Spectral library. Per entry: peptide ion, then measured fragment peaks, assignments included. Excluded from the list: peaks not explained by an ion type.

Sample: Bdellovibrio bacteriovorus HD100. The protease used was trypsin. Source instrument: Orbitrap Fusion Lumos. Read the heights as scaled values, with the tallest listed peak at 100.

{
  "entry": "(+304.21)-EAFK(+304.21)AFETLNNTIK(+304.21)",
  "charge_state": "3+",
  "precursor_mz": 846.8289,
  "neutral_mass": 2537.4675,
  "productMz": [305.215, 434.255, 451.318, 505.295, 542.835, 564.401, 578.353, 665.451, 716.406, 757.924, 766.932, 779.490, 823.473, 841.154, 880.495, 893.538, 937.520, 979.037, 1006.612, 1017.596],
  "rel_int": [40, 20, 100, 18, 17, 40, 35, 15, 33, 18, 45, 28, 29, 63, 44, 46, 32, 21, 13, 17],
  "label": ["intact tag", "b1", "y1", "b2", "b4^2+", "y2", "b5^2+", "y3", "b7^2+", "b8-H2O^2+", "b8^2+", "y4", "b9^2+", "precursor-NH3^3+", "b10^2+", "y5", "b11^2+", "b12-H2O^2+", "y6", "y12^2+"]
}
Estimated confidence: almost certain, 99%

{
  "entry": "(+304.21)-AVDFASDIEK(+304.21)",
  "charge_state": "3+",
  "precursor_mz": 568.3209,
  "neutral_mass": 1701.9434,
  "productMz": [120.080, 305.213, 376.253, 451.318, 475.320, 562.352, 580.361, 590.346, 737.414, 808.452, 895.488, 1010.511],
  "rel_int": [53, 11, 12, 59, 12, 11, 69, 100, 42, 8, 13, 23],
  "label": ["immonium F", "intact tag", "b1", "y1", "b2", "a3", "y2", "b3", "b4", "b5", "b6", "b7"]
}
Estimated confidence: almost certain, 99%

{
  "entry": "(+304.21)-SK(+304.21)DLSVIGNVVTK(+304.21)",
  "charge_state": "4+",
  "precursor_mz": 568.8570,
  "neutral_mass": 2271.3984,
  "productMz": [305.214, 451.319, 470.290, 552.366, 619.882, 651.438, 704.936, 761.958],
  "rel_int": [21, 100, 19, 61, 54, 26, 28, 22],
  "label": ["intact tag", "y1", "b3^2+", "y2", "b6^2+", "y3", "b8^2+", "b9^2+"]
}
Estimated confidence: almost certain, 99%

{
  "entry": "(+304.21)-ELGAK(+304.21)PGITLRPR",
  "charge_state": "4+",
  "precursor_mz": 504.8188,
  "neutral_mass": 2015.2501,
  "productMz": [271.181, 272.172, 305.214, 321.705, 434.256, 446.771, 455.284, 528.340, 554.354, 561.368, 604.362, 675.399, 726.951, 735.464, 738.458, 792.009, 795.482, 892.535, 909.561],
  "rel_int": [6, 28, 51, 6, 44, 11, 73, 15, 100, 17, 70, 35, 12, 29, 11, 26, 25, 82, 86],
  "label": ["y4^2+", "y2", "intact tag", "y5^2+", "b1", "y8-NH3^2+", "y8^2+", "y12^3+", "b5^2+", "internal-GAK(+304.21)", "b3", "b4", "y11-NH3^2+", "y11^2+", "b9^2+", "y12^2+", "y7-NH3", "y8-NH3", "y8"]
}
Estimated confidence: almost certain, 99%